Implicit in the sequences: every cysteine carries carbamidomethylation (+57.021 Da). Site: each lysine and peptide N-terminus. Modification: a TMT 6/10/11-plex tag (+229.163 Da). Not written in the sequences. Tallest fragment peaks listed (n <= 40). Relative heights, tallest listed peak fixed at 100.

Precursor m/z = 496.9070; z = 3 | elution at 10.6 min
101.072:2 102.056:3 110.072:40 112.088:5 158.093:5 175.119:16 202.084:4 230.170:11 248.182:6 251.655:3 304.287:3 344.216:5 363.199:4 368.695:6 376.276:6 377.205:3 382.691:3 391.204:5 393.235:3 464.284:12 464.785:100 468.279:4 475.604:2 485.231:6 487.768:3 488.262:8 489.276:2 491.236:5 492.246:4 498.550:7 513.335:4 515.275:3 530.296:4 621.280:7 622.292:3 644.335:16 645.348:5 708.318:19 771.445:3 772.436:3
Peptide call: NWNHSEETSR - 99%
Share of listed intensity explained: 43% | Bond coverage: 8 of 9 | Protein match: Vinexin (Sorbs3, A6HTJ5) | Species: Rattus norvegicus | Observed mass: 1487.699 Da | Order taken from the database: T8-S9
Fragment matches: 102.056 imm(E); 110.072 imm(H); 112.088 imm(R-17); 158.093 y1-17; 175.119 y1; 230.170 whole tag; 344.216 b1; 363.199 y3; 382.691 b4-17(2+); 391.204 b4(2+); 491.236 precursor-17(3+); 492.246 y4; 530.296 b2; 621.280 y5; 644.335 b3; 708.318 y6

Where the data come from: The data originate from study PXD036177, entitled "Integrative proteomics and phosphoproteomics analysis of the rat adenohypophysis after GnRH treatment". Source species: Rattus norvegicus. The sample: material: adenohypophysis; multiplexed conditions: negative control and GnRH (gonadorelin) treated. The peptides come from proteins digested with trypsin. The spectra come from Q Exactive HF, and fragmentation was by HCD.